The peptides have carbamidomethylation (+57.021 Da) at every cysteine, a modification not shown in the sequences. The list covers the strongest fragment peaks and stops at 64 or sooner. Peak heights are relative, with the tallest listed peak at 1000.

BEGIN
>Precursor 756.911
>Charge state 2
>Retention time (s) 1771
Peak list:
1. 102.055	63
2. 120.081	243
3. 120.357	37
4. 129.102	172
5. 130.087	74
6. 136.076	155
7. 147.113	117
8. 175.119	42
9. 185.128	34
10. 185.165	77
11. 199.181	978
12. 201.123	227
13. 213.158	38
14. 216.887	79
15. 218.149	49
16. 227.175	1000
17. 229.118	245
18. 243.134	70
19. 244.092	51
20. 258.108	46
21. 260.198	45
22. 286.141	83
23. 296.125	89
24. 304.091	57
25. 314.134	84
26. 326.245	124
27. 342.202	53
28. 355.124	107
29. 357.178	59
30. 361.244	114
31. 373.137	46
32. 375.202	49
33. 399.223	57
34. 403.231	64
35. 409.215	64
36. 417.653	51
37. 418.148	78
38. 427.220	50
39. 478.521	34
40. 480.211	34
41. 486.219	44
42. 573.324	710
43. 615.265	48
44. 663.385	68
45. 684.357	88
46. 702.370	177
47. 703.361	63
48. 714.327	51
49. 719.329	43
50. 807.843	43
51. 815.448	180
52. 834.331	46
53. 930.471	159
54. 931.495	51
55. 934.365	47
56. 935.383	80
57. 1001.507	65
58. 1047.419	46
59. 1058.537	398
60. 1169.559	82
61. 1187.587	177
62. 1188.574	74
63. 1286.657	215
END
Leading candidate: IIVEGADIEPDTIK
Confidence in the match: very high
Next best: none in contention
Mods: none | Formula: C67H113N15O24 | Calculated monoisotopic mass: 1511.8083 Da | Matched intensity: 77% | Cleavages seen: 11 of 13 | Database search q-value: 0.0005 | Species: Anncaliia algerae
Peak identities: imm. E at 102.055, y1-H2O at 129.102, y1-NH3 at 130.087, y1 at 147.113, internal IV-CO at 185.165, a2 at 199.181, internal VE-CO at 201.123, internal IV at 213.158, b2 at 227.175, internal VE at 229.118, internal IE at 243.134, internal GAD at 244.092, internal EGA at 258.108, y2 at 260.198, internal VEG at 286.141, internal PDT-H2O at 296.125, internal PDT at 314.134, b3 at 326.245, internal IVE at 342.202, internal VEGA at 357.178, y3 at 361.244, internal EGAD at 373.137, y7-H2O++ at 399.223, internal PDTI at 427.220, y5 at 573.324, y6-H2O at 684.357, y6 at 702.370, y7 at 815.448, y8 at 930.471, y9 at 1001.507, y10 at 1058.537, y11-H2O at 1169.559, y11 at 1187.587, y12 at 1286.657

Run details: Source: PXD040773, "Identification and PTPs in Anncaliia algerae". The analysed material came from Anncaliia algerae. Experimental condition: material: purified polar tubes from germinated spores; extract: sequential extract: 2.5% SDS, then 2.5% SDS with 100 mM DTT. Protein cleavage by trypsin. Precursors were fragmented using HCD; instrument: Q Exactive HF.